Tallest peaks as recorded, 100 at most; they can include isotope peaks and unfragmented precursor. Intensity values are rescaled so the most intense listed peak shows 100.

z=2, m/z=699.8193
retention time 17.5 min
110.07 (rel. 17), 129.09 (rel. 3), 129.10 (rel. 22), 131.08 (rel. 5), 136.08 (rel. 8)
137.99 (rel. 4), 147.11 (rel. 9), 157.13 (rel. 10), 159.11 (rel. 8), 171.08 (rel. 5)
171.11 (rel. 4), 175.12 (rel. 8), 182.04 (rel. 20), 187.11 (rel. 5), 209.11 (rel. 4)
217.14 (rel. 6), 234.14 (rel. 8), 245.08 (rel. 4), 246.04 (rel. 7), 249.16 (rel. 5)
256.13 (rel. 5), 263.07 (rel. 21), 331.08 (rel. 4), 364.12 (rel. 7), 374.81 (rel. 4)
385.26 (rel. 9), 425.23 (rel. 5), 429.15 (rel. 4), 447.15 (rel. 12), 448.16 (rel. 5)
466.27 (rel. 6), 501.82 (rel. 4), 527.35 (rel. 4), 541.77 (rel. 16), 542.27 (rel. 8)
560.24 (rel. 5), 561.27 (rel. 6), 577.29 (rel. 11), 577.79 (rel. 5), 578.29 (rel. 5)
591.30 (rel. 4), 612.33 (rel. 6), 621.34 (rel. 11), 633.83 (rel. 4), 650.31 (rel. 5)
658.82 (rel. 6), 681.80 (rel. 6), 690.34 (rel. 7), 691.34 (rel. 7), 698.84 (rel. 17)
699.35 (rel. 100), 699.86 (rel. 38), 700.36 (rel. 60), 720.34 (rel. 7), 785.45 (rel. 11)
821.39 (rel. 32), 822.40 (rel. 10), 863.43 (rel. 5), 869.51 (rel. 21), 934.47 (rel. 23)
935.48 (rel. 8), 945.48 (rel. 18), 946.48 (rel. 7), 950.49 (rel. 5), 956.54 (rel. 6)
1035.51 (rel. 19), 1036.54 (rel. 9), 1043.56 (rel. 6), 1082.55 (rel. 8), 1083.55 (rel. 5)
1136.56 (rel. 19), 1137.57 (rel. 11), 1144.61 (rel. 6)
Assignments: 129.10 [y1-H2O], 147.11 [y1], 234.14 [y2], 263.07 [b2], 364.12 [b3], 447.15 [b4-H2O], 448.16 [b4-H2O+i], 560.24 [b5-H2O], 591.30 [y5], 720.34 [y6], 821.39 [y7], 934.47 [y8], 935.48 [y8+i], 1035.51 [y9], 1136.56 [y10], 1137.57 [y10+i]
Hits:
1) DM[Oxidation]TTITEDEISK	confident
PTMs: oxidation on M2 | Monoisotopic mass: 1397.6232 Da | Error: +0.6 ppm | Matched intensity: 26% | Bond coverage: 8 of 11 | Protein's organism: Homo sapiens | Order not shown by the fragments: D1-M2, D8-I10

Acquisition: This one is from Homo sapiens. Recorded for this sample: material: cell lysate affinity pull-down. The proteins underwent trypsin digestion. Instrument and fragmentation method: Q Exactive Plus, HCD.